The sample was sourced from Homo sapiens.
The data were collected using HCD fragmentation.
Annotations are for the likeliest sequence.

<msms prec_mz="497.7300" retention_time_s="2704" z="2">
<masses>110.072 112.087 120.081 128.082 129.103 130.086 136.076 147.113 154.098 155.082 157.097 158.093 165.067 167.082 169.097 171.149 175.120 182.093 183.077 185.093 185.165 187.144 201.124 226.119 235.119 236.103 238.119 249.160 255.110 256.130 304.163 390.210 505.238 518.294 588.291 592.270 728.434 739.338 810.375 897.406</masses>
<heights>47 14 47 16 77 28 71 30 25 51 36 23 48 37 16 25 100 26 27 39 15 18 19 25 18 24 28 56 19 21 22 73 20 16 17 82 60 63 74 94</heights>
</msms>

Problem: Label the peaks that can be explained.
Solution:
y1 +R	175.120
y3 +QS	390.210
y4 +D	505.238
y5 +S	592.270
y6 +F	739.338
y7 +A	810.375
y8 +S	897.406
b2 +PS	185.093
b3 +A	256.130
y1-NH3	158.093
b2-H2O	167.082
b3-H2O	238.119
a2	157.097
immonium R-NH3	112.087
immonium F	120.081

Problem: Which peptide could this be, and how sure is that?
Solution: PSAFSDQSR - 90%

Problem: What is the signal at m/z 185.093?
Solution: Peak m/z 185.093 -> b2: the first 2 residues (PS), charge 1+.

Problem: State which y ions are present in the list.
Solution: y1, y3, y4, y5, y6, y7 and y8.

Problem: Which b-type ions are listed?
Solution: b2 and b3.